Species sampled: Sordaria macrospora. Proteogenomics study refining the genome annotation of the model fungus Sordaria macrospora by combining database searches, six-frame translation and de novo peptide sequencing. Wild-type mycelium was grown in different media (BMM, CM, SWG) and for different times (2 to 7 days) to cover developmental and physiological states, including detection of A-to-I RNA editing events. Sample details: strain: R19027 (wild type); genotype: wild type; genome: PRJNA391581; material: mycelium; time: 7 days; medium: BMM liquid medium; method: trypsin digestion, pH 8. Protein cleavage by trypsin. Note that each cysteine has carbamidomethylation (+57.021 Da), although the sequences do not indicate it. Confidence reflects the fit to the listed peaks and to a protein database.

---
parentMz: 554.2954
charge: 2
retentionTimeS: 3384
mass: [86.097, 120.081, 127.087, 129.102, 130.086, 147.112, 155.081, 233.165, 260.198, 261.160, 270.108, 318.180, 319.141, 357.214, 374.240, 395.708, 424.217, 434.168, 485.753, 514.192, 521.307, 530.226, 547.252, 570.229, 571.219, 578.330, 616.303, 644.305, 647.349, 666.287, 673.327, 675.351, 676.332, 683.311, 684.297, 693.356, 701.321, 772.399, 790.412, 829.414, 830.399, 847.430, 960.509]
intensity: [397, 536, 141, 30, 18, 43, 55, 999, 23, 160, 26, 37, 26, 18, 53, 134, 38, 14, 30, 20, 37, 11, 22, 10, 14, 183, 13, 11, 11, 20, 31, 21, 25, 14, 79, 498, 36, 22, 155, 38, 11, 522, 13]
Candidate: FIGPN(+0.98)GFNIK
Certainty: 0.99
Chemical formula: C53H78N12O14; Monoisotopic mass: 1106.5760 Da; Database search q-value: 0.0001; Precursor neutral mass: 1106.576 Da; Stretches of unproven order: none
Fragment matches: 86.097 -> imm L/I, 120.081 -> imm F, 127.087 -> int GP-CO, 129.102 -> y1-H2O, 130.086 -> y1-NH3, 147.112 -> y1, 155.081 -> int GP, 233.165 -> a2, 260.198 -> y2, 261.160 -> b2, 270.108 -> int GPN(+0.98), 318.180 -> b3, 319.141 -> int GFN, 357.214 -> y3-NH3, 374.240 -> y3, 395.708 -> y7 2+, 424.217 -> y8 2+, 434.168 -> int N(+0.98)GFN, 521.307 -> y4, 578.330 -> y5, 644.305 -> int PN(+0.98)GFNI, 676.332 -> y6-NH3, 693.356 -> y6, 790.412 -> y7, 847.430 -> y8, 960.509 -> y9